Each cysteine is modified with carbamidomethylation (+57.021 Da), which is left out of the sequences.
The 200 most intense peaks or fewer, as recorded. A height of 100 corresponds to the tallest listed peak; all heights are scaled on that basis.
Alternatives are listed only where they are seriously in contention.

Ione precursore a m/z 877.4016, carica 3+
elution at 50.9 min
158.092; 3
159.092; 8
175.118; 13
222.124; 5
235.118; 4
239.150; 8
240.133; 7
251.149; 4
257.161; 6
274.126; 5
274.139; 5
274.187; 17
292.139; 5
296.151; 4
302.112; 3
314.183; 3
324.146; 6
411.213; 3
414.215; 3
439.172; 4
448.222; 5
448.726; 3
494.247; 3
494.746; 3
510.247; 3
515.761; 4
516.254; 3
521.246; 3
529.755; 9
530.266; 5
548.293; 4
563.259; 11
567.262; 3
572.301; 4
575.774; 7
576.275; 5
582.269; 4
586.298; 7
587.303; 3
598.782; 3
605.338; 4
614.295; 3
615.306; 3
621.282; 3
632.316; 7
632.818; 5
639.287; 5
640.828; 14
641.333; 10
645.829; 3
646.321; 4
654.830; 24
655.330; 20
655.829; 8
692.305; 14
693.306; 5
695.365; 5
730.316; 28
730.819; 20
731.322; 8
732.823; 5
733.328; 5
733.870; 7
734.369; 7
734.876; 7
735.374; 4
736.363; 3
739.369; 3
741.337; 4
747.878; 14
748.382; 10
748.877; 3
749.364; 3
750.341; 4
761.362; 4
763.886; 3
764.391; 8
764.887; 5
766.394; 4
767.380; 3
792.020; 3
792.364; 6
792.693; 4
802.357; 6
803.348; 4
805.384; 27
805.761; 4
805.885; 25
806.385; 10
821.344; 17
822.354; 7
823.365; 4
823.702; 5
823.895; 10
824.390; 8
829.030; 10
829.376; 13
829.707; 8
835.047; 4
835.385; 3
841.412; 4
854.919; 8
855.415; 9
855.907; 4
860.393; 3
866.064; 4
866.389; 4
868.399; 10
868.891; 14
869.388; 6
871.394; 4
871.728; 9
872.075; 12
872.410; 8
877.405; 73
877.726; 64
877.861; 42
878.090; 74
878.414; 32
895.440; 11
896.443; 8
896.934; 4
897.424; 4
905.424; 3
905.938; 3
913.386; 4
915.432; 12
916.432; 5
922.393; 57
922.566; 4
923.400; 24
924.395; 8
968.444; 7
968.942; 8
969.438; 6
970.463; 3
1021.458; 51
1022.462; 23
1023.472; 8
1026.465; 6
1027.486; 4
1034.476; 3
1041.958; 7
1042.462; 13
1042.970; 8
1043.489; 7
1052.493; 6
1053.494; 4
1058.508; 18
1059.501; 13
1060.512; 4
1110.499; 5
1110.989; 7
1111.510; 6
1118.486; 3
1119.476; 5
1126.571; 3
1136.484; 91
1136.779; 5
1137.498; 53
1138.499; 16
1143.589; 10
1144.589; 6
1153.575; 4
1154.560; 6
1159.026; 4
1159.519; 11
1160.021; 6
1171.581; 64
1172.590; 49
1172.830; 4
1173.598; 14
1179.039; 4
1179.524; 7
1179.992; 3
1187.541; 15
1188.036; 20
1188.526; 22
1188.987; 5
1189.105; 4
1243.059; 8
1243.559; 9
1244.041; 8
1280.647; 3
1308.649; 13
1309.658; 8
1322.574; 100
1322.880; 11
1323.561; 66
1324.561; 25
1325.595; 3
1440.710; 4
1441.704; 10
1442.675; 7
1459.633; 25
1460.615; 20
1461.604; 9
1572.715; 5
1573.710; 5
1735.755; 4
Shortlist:
- KQGPHFAEYLHWDVTEECEVR [90%]
Formula: C117H168N32O36S
Calculated monoisotopic mass: 2629.2020 Da
Backbone bonds with an ion: 18 of 20
Peaks accounted for: 158.092 y(1)-NH3; 159.092 imm(W); 175.118 y(1); 235.118 int(PH); 239.150 b(2)-H2O; 240.133 b(2)-NH3; 251.149 int(LH); 257.161 b(2); 274.187 y(2); 292.139 int(GPH); 296.151 int(HW-CO); 302.112 int(WD); 314.183 b(3); 324.146 int(HW); 414.215 int(YLH); 439.172 int(HWD); 448.222 b(8)^2; 448.726 b(8)^2+i; 521.246 b(9)-NH3^2; 529.755 b(9)^2; 548.293 b(5); 563.259 y(4); 582.269 int(PHFAE); 586.298 b(10)^2; 645.829 b(11)-H2O^2; 646.321 b(11)-NH3^2; 654.830 b(11)^2; 655.330 b(11)^2+i; 655.829 b(11)^2+2i; 692.305 y(5); 693.306 y(5)+i; 695.365 b(6); 730.316 y(11)^2; 730.819 y(11)^2+i; 731.322 y(11)^2+2i; 739.369 b(12)-NH3^2; 747.878 b(12)^2; 748.382 b(12)^2+i; 748.877 b(12)^2+2i; 749.364 b(7)-NH3; 766.394 b(7); 792.020 y(19)^3; 803.348 y(6)-H2O; 805.384 b(13)^2; 805.885 b(13)^2+i; 806.385 b(13)^2+2i; 821.344 y(6); 822.354 y(6)+i; 854.919 b(14)^2; 855.415 b(14)^2+i; 868.399 y(13)^2; 871.394 precursor-H2O^3; 871.728 precursor-NH3^3; 877.405 precursor^3; 895.440 b(8); 896.443 b(8)+i; 905.424 b(15)^2; 922.393 y(7); 923.400 y(7)+i; 968.444 y(15)^2; 968.942 y(15)^2+i; 969.438 y(15)^2+2i; 1021.458 y(8); 1022.462 y(8)+i; 1023.472 y(8)+2i; 1034.476 b(17)^2; 1041.958 y(16)^2; 1042.462 y(16)^2+i; 1042.970 y(16)^2+2i; 1058.508 b(9); 1110.499 y(17)^2; 1118.486 y(9)-H2O; 1119.476 y(9)-NH3; 1136.484 y(9); 1143.589 a(10); 1144.589 a(10)+i; 1153.575 b(10)-H2O; 1154.560 b(10)-NH3; 1159.026 y(18)^2; 1171.581 b(10); 1172.590 b(10)+i; 1173.598 b(10)+2i; 1179.039 b(19)^2; 1187.541 y(19)^2; 1188.036 y(19)^2+i; 1243.059 y(20)-NH3^2; 1243.559 y(20)-NH3^2+i; 1280.647 a(11); 1308.649 b(11); 1309.658 b(11)+i; 1322.574 y(10); 1459.633 y(11); 1572.715 y(12); 1573.710 y(12)+i; 1735.755 y(13)

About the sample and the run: The sample originates from Mus musculus. Conditions of this sample: material: tibialis anterior muscle (pooled); extract: diGly (K-ε-GG) ubiquitin remnant peptide enrichment. Digestion: trypsin. MS/MS on Orbitrap Fusion Lumos, fragmentation by HCD.